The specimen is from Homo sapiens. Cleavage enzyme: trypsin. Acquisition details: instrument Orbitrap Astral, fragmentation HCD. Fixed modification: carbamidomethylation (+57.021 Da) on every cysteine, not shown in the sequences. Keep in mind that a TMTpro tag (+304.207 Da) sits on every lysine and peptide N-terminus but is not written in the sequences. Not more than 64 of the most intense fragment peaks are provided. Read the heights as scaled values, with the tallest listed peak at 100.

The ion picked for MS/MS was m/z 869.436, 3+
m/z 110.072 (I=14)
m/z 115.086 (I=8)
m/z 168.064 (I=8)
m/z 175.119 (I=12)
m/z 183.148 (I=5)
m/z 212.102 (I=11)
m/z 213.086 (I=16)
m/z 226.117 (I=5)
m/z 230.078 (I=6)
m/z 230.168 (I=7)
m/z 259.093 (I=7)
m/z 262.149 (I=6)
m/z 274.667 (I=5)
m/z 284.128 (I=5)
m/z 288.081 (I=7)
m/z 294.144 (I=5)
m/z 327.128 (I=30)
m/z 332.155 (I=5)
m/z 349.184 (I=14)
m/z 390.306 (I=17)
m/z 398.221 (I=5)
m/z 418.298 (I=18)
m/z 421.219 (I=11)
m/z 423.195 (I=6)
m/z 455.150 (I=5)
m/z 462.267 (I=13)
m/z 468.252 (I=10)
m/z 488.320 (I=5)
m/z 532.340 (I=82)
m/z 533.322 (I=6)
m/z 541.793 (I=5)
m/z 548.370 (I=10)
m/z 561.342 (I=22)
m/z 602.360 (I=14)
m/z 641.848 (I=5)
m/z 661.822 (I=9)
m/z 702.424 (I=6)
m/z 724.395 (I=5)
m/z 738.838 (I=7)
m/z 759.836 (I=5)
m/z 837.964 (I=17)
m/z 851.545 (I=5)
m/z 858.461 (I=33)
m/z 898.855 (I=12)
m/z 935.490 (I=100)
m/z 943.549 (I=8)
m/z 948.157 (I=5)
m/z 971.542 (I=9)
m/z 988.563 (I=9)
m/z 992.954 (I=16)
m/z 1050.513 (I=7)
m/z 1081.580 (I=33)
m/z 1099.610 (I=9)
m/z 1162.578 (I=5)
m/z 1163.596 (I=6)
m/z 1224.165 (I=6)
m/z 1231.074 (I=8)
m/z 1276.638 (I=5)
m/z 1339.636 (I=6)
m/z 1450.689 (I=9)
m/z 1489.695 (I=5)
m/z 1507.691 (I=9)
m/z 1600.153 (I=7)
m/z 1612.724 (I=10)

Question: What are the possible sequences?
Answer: LNPDNLQGGDDLDPNYVLSSR
Est. probability: 99%

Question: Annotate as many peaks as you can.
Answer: 935.490 y8+ | 532.340 b2+ | 1081.580 b7-H2O+ | 858.461 b5+ | 327.128 int. NPD | 561.342 y5+ | 418.298 b1+ | 390.306 a1+ | 213.086 int. PD | 349.184 y3+ | 462.267 y4+ | 175.119 y1+ | 212.102 int. NP | 468.252 y8++ | 971.542 b6+ | 1450.689 y13+ | 1507.691 y14+ | 1099.610 b7+ | 943.549 a6+ | 288.081 int. GDD | 1050.513 y9+ | 1163.596 y10+ | 230.078 int. DN | 262.149 y2+ | 1489.695 y14-H2O+ | 332.155 y3-NH3+ | 724.395 y6+

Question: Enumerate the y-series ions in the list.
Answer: y1, y2, y3, y4, y5, y6, y8, y9, y10, y13 and y14.

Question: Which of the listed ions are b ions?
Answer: b1, b2, b5, b6 and b7.